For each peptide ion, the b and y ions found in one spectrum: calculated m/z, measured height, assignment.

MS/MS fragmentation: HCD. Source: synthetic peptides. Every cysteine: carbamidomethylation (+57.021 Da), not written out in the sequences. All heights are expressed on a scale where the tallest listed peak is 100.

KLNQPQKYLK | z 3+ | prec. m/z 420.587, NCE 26
147.113 ... 38 = y(1)
242.186 ... 6 = b(2)
260.197 ... 11 = y(2)
276.181 ... 2 = y(4)++
291.174 ... 5 = b(5)++
340.211 ... 1 = y(5)++
356.229 ... 9 = b(3)
388.737 ... 31 = y(6)++
423.260 ... 23 = y(3)
452.766 ... 2 = y(7)++
484.288 ... 14 = b(4)
500.782 ... 17 = b(8)++
509.788 ... 38 = y(8)++
551.355 ... 27 = y(4)
557.324 ... 15 = b(9)++
566.330 ... 100 = y(9)++
581.341 ... 5 = b(5)
679.414 ... 7 = y(5)
709.399 ... 8 = b(6)
776.466 ... 35 = y(6)
837.494 ... 3 = b(7)
904.525 ... 2 = y(7)

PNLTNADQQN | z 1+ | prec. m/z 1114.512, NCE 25
212.103 ... 8 = b(2)
261.119 ... 9 = y(2)
325.187 ... 15 = b(3)
389.178 ... 10 = y(3)
426.235 ... 16 = b(4)
540.278 ... 26 = b(5)
611.315 ... 47 = b(6)
689.285 ... 34 = y(6)
726.342 ... 100 = b(7)
790.333 ... 25 = y(7)
854.400 ... 43 = b(8)
903.417 ... 17 = y(8)
982.459 ... 96 = b(9)
1017.460 ... 9 = y(9)

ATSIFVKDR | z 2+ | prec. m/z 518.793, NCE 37
173.092 ... 13 = b(2)
175.119 ... 31 = y(1)
259.158 ... 1 = y(4)++
260.124 ... 4 = b(3)
290.146 ... 6 = y(2)
332.692 ... 20 = y(5)++
373.208 ... 1 = b(4)
389.235 ... 8 = y(6)++
418.241 ... 23 = y(3)
432.751 ... 10 = y(7)++
483.274 ... 6 = y(8)++
517.309 ... 37 = y(4)
664.378 ... 100 = y(5)
777.462 ... 21 = y(6)
864.494 ... 45 = y(7)
965.541 ... 3 = y(8)

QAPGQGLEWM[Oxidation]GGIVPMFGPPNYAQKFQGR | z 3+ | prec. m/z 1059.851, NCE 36
175.119 ... 43 = y(1)
200.103 ... 14 = b(2)
232.140 ... 22 = y(2)
297.156 ... 8 = b(3)
360.199 ... 22 = y(3)
507.267 ... 40 = y(4)
604.812 ... 34 = y(10)++
635.362 ... 32 = y(5)
653.339 ... 100 = y(11)++
681.849 ... 11 = y(12)++
755.383 ... 11 = y(13)++
834.458 ... 38 = y(7)
869.430 ... 19 = y(15)++
997.521 ... 27 = y(8)
1111.564 ... 31 = y(9)
1208.617 ... 85 = y(10)
1305.670 ... 62 = y(11)
1362.691 ... 59 = y(12)
1440.694 ... 11 = b(14)
1509.760 ... 20 = y(13)
1737.853 ... 42 = y(15)

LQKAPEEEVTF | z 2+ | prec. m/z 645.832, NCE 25
166.086 ... 21 = y(1)
242.150 ... 28 = b(2)
267.134 ... 100 = y(2)
366.202 ... 4 = y(3)
370.245 ... 7 = b(3)
398.714 ... 1 = b(7)++
441.282 ... 24 = b(4)
463.235 ... 28 = b(8)++
495.245 ... 3 = y(4)
512.769 ... 32 = b(9)++
563.293 ... 43 = b(10)++
589.290 ... 2 = y(10)++
796.420 ... 8 = b(7)
850.383 ... 16 = y(7)
921.420 ... 10 = y(8)
925.463 ... 35 = b(8)
1024.531 ... 72 = b(9)
1049.515 ... 28 = y(9)
1125.579 ... 10 = b(10)
1177.573 ... 2 = y(10)

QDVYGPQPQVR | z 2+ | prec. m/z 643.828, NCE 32
175.119 ... 24 = y(1)
244.093 ... 48 = b(2)
274.187 ... 4 = y(2)
343.161 ... 41 = b(3)
362.709 ... 10 = y(6)++
391.219 ... 4 = y(7)++
402.246 ... 2 = y(3)
472.751 ... 4 = y(8)++
499.299 ... 59 = y(4)
506.225 ... 3 = b(4)
563.246 ... 3 = b(5)
724.410 ... 58 = y(6)
781.432 ... 100 = y(7)
788.357 ... 1 = b(7)
944.495 ... 78 = y(8)
1043.563 ... 19 = y(9)
1158.590 ... 8 = y(10)

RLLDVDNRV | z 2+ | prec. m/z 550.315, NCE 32
118.086 ... 2 = y(1)
270.192 ... 3 = b(2)
274.187 ... 2 = y(2)
383.277 ... 5 = b(3)
388.230 ... 100 = y(3)
491.775 ... 14 = b(8)++
498.303 ... 49 = b(4)
503.257 ... 9 = y(4)
597.372 ... 9 = b(5)
602.326 ... 25 = y(5)
712.399 ... 99 = b(6)
717.353 ... 5 = y(6)
826.442 ... 6 = b(7)
830.437 ... 7 = y(7)
943.521 ... 7 = y(8)

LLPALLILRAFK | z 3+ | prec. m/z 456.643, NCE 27
147.113 ... 3 = y(1)
227.175 ... 14 = b(2)
395.265 ... 6 = b(4)
430.789 ... 3 = y(7)++
487.331 ... 10 = y(8)++
508.349 ... 3 = b(5)
521.319 ... 2 = y(4)
522.850 ... 12 = y(9)++
571.376 ... 100 = y(10)++
627.918 ... 1 = y(11)++
634.404 ... 6 = y(5)
747.488 ... 12 = y(6)
860.572 ... 10 = y(7)
973.656 ... 7 = y(8)
1044.693 ... 3 = y(9)

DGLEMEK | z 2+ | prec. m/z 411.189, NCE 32
147.113 ... 48 = y(1)
173.056 ... 23 = b(2)
276.155 ... 39 = y(2)
286.140 ... 10 = b(3)
325.165 ... 4 = y(5)++
407.196 ... 55 = y(3)
415.182 ... 3 = b(4)
536.238 ... 100 = y(4)
649.323 ... 27 = y(5)
706.344 ... 16 = y(6)